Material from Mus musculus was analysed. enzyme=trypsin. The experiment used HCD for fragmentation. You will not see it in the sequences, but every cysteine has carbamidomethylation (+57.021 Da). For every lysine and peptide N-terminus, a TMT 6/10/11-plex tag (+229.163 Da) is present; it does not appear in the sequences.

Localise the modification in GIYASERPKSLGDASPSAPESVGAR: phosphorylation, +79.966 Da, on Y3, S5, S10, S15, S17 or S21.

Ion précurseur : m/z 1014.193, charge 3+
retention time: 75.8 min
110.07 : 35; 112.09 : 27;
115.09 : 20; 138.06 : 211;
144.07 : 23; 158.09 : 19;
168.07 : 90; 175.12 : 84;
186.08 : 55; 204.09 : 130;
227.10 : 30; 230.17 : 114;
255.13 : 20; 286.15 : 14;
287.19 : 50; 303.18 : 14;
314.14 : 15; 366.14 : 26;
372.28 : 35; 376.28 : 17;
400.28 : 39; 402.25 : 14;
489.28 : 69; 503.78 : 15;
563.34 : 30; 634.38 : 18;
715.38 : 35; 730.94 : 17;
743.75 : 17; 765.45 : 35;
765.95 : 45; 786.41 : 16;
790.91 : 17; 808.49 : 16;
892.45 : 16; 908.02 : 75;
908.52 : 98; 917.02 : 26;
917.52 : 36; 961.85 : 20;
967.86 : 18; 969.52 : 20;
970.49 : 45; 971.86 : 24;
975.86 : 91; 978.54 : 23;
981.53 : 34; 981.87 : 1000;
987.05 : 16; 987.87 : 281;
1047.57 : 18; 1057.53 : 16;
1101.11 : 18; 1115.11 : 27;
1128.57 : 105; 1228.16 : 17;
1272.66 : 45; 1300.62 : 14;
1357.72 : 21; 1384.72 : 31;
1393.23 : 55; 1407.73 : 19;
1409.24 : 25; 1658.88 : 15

The modification sits at S10, so the peptide is GIYASERPKS[+79.9663]LGDASPSAPESVGAR. Checked against b7++ at 503.78 and b9++ at 730.94: S10 fits, no fit for S5. y11+ at 1057.53, y12+ at 1128.57 and y14+ at 1300.62: consistent with S10, not with S15. There is a fit between b3+ at 563.34, b4+ at 634.38 and b9++ at 730.94 and S10, and none between b3+ at 563.34, b4+ at 634.38 and b9++ at 730.94 and Y3.

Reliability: good
Fragment ions:
m/z 112.09: immonium R-NH3
m/z 158.09: y1-NH3+
m/z 175.12: y1+
m/z 230.17: cleaved tag
m/z 286.15: y3-NH3+
m/z 287.19: b1+
m/z 303.18: y3+
m/z 314.14: internal-PES
m/z 372.28: a2+
m/z 400.28: b2+
m/z 402.25: y4+
m/z 489.28: y5+
m/z 503.78: b7++
m/z 563.34: b3+
m/z 634.38: b4+
m/z 715.38: y7+
m/z 730.94: b9++
m/z 765.45: b10-H3PO4++
m/z 765.95: b10-H3PO4++ iso1
m/z 786.41: y8+
m/z 908.02: b13-H3PO4++
m/z 908.52: b13-H3PO4++ iso1
m/z 970.49: y10+
m/z 981.53: precursor-H3PO4+++
m/z 987.05: b15-H3PO4++
m/z 1057.53: y11+
m/z 1128.57: y12+
m/z 1300.62: y14+